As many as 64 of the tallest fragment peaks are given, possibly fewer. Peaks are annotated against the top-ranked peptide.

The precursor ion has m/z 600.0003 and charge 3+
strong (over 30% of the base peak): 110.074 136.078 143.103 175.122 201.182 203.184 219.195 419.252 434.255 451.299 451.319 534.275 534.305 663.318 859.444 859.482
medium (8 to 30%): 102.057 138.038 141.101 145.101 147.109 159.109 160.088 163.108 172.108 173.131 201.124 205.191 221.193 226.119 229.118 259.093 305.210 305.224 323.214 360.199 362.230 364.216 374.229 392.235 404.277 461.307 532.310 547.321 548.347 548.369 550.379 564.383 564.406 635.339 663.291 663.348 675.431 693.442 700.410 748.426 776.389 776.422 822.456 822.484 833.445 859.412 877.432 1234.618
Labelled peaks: 451.319 y1 +K[iTRAQ8plex]; 564.406 y2 +L; 693.442 y3 +E; 822.484 y4 +E; 419.252 b1 +[iTRAQ8plex]-N; 534.275 b2 +D; 663.318 b3 +E; 776.422 b4 +L; 1234.618 b8; 675.431 y3-H2O; 859.444 b5-H2O; 635.339 a3; 305.210 tag ion
Best candidate: [iTRAQ8plex]-NDELTVEELK[iTRAQ8plex]
Confidence: high, 99%
Mods: an iTRAQ 8-plex tag on the N-terminus and an iTRAQ 8-plex tag on K10
Molecular formula: C64[13C]14H132N18[15N]2O27
Monoisotopic mass: 1796.9981 Da
Intensity explained: 27%
Bond coverage: 8 of 9

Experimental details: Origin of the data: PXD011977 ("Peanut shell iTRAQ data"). In terms of species, the sample is from Arachis hypogaea. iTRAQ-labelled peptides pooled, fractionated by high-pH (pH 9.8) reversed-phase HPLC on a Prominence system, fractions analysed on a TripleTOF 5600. Proteolytic enzyme: trypsin. Instrument used: TripleTOF 5600.